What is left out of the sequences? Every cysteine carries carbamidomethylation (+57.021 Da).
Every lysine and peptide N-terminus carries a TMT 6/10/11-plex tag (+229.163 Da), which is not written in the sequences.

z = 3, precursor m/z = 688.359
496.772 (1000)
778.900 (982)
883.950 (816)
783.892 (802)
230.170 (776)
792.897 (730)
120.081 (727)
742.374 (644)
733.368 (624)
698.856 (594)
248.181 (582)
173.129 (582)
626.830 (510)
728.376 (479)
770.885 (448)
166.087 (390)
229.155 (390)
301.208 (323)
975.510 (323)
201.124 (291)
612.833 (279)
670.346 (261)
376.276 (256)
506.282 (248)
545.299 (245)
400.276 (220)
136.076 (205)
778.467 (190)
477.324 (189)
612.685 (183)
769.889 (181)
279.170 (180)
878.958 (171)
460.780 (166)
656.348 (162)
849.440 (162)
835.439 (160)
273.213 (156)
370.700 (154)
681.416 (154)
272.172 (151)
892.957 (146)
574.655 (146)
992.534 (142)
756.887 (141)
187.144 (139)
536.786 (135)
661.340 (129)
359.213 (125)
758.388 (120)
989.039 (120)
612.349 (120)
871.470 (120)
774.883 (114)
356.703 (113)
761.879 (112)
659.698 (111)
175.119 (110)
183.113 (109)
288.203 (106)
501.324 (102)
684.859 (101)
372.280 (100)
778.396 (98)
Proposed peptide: AVTGYRDPYSGSTISLF (99%)
Modifications: only the fixed ones; Calculated mass: 2062.0574 Da; Intensity explained: 61%; Backbone bonds with an ion: 13 of 16; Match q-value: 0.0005; Species: Homo sapiens; Measured neutral mass: 2062.055 Da
Annotated peaks: y1 = 166.087, y2 = 279.170, b1 = 301.208, b2 = 400.276, b3 = 501.324, b7 = 992.534, b7++ = 496.772, b8++ = 545.299, b9++ = 626.830, b10++ = 670.346, b11++ = 698.856, b12++ = 742.374, b13++ = 792.897, b14++ = 849.440, b15++ = 892.957, b7-NH3 = 975.510, b8-NH3++ = 536.786, b10-H2O++ = 661.340, b12-H2O++ = 733.368, b13-H2O++ = 783.892, b15-H2O++ = 883.950, a1 = 273.213, a2 = 372.280, VT-CO internal = 173.129, VT-H2O internal = 183.113, VT internal = 201.124, Imm-F = 120.081, Imm-Y = 136.076, tag ion = 230.170

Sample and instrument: The analysed material came from Homo sapiens. Sample details: material: lung tissue; clinical group: never-smoker lung adenocarcinoma without EGFR or ALK alteration; extract: tryptic peptides, high-pH reversed-phase fraction, global proteome; fraction: 8. The sample was digested using trypsin. The peptide ions were fragmented by HCD; the mass spectrometer was Q Exactive.